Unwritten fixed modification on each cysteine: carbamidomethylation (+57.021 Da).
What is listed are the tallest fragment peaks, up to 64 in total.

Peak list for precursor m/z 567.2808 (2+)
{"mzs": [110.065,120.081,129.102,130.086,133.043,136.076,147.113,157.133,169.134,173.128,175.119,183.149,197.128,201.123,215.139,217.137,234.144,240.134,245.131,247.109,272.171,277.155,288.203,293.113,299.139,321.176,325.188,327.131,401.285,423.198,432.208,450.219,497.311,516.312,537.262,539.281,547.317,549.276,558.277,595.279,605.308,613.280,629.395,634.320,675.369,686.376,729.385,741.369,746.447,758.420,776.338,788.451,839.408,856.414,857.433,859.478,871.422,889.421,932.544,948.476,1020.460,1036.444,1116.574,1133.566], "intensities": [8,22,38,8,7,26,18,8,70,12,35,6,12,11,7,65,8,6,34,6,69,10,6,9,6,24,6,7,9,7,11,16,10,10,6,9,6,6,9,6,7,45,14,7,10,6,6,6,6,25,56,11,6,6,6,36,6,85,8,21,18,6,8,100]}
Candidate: LMLYYESSK - 99%
Formula: C52H80N10O16S
Monoisotopic mass: 1132.5474 Da
Mass error: -0.4 ppm
Share of listed intensity explained: 41%
Backbone bonds with an ion: 8 of 8
From protein: CCDC113/CCDC96 coiled-coil domain-containing protein (g.19390, A0A1B6FZF4)
Location: 469-477
Precursor neutral mass: 1132.547 Da
Residues the ladder does not order: none
Assigned peaks:
| m/z | ion |
|---|---|
| 147.113 | y1 |
| 234.144 | y2 |
| 321.176 | y3 |
| 450.219 | y4 |
| 613.280 | y5 |
| 776.338 | y6 |
| 889.421 | y7 |
| 1020.460 | y8 |
| 245.131 | b2 |
| 129.102 | y1-H2O |
| 130.086 | y1-NH3 |
| 432.208 | y4-H2O |
| 871.422 | y7-H2O |
| 217.137 | a2 |
| 558.277 | precursor-H2O++ |
| 136.076 | imm(Y) |

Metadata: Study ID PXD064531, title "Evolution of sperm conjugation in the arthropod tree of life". Sample conditions: organism: Cuerna striata; material: spermatostyles (pooled from several males); extract: SDS-PAGE gel slice, in-gel tryptic digest; fraction: gel slice 2. Protease: trypsin. Instrument | Orbitrap Fusion Lumos.